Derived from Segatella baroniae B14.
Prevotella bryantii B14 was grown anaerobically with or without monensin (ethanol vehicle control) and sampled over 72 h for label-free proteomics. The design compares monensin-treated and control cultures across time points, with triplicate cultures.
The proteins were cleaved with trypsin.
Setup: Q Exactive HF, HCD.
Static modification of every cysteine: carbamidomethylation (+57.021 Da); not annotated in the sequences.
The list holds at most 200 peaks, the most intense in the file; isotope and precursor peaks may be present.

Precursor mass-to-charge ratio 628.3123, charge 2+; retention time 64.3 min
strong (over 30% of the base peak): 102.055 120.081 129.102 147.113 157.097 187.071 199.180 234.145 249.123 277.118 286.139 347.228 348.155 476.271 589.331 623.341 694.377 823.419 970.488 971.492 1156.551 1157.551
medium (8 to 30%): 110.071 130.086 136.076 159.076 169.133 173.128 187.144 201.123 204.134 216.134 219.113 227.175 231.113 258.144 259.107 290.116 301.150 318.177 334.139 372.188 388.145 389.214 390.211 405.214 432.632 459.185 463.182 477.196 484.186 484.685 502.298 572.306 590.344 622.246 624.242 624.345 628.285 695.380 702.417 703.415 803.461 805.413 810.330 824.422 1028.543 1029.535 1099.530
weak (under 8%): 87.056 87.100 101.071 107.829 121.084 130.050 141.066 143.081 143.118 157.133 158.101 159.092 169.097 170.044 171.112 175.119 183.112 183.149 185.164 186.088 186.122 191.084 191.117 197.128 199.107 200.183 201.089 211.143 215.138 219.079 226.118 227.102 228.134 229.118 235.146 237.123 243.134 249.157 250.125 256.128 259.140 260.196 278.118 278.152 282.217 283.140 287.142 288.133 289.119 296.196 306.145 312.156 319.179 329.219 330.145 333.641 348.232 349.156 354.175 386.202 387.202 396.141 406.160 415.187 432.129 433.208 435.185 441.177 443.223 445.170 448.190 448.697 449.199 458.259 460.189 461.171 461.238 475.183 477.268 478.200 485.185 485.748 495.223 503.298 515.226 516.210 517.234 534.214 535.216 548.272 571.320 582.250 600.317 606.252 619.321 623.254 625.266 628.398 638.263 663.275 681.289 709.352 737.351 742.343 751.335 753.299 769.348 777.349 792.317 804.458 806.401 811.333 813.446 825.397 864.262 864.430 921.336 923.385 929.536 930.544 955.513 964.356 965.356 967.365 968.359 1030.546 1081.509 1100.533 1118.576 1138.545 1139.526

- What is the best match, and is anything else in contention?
  VGEFEAFEISK (very high)

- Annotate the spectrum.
  147.113 y1 | 234.145 y2 | 347.228 y3 | 476.271 y4 | 623.341 y5 | 694.377 y6 | 823.419 y7 | 970.488 y8 | 485.748 y8²⁺ | 1099.530 y9 | 1156.551 y10 | 157.097 b2 | 286.139 b3 | 433.208 b4 | 130.086 y1-NH3 | 216.134 y2-H2O | 329.219 y3-H2O | 458.259 y4-H2O | 805.413 y7-H2O | 1138.545 y10-H2O | 1139.526 y10-NH3 | 129.102 a2 | 258.144 a3 | 405.214 a4 | 159.076 int. GE-CO | 173.128 int. IS-CO | 183.112 int. IS-H2O | 187.071 int. GE | 191.117 int. AF-CO | 201.089 int. EA | 201.123 int. IS | 215.138 int. EI-CO | 219.113 int. AF | 243.134 int. EI | 249.123 int. EF-CO | 259.107 int. EF-H2O | 277.118 int. EF | 330.145 int. FEA-H2O | 334.139 int. GEF | 348.155 int. FEA | 406.160 int. EFE | 461.238 int. AFEI | 463.182 int. GEFE | 477.196 int. EFEA | 495.223 int. FEAF | 102.055 Imm-E | 120.081 Imm-F | 121.084 Imm-F M+1 | 158.101 b2 M+1 | 235.146 y2 M+1 | 250.125 int. EF-CO M+1 | 287.142 b3 M+1 | 348.232 y3 M+1 | 349.156 int. FEA M+1 | 478.200 int. EFEA M+1 | 624.345 y5 M+1 | 695.380 y6 M+1 | 824.422 y7 M+1 | 971.492 y8 M+1 | 1100.533 y9 M+1 | 1157.551 y10 M+1

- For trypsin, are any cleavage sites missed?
  It has none.

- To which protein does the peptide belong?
  Uracil phosphoribosyltransferase (upp, D8DZS5), residues 39 to 49.